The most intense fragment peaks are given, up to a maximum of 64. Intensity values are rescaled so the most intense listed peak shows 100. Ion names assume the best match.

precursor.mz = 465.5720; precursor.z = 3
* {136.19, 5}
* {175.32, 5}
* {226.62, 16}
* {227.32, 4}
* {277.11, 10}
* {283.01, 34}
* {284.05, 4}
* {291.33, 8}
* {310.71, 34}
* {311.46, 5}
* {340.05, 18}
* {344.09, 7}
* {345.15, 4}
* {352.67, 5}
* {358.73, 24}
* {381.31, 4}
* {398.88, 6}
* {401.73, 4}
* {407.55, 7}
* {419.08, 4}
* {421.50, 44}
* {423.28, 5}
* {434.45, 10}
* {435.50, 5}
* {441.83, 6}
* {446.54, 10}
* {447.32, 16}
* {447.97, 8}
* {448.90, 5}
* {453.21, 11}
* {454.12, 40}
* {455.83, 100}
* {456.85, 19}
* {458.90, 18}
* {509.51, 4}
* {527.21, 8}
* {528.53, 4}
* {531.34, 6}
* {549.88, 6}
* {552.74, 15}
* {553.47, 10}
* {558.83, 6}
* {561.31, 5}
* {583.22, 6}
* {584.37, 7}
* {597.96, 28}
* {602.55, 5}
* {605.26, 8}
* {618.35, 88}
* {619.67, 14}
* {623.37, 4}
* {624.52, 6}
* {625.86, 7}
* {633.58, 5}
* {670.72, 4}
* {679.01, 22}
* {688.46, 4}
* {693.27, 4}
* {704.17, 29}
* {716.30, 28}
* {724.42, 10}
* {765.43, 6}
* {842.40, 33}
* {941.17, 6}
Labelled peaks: 454.12: y4; 277.11: y5++; 716.30: y6; 358.73: y6++; 423.28: y7++; 340.05: b6++; 842.40: b7; 421.50: b7++; 552.74: b9++; 419.08: b4-H2O; 136.19: imm(Y)
Possible identities:
- THPTLEYVYSGK | near certain, 99%
Modified residues: none | Molecular formula: C64H95N15O20 | Monoisotopic mass: 1393.6878 Da | Mass error: +4.6 ppm | Intensity explained: 25% | Cleavages seen: 5 of 11 | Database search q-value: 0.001 | Protein's organism: Trichococcus patagoniensis | Precursor neutral mass: 1393.694 Da | Order not shown by the fragments: T1-L5, S10-K12

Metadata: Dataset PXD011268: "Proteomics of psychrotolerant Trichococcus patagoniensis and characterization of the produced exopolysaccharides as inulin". The sample was sourced from Trichococcus patagoniensis. Sample conditions: strain: DSM 18806T; material: cells; treatment: growth at 0 °C; extract: French press lysate, in-gel tryptic digest; fraction: gel slice c. The peptides come from proteins digested with trypsin. These are CID spectra acquired on LTQ Orbitrap. Fragments were measured at unit resolution, so match them within 0.5 m/z.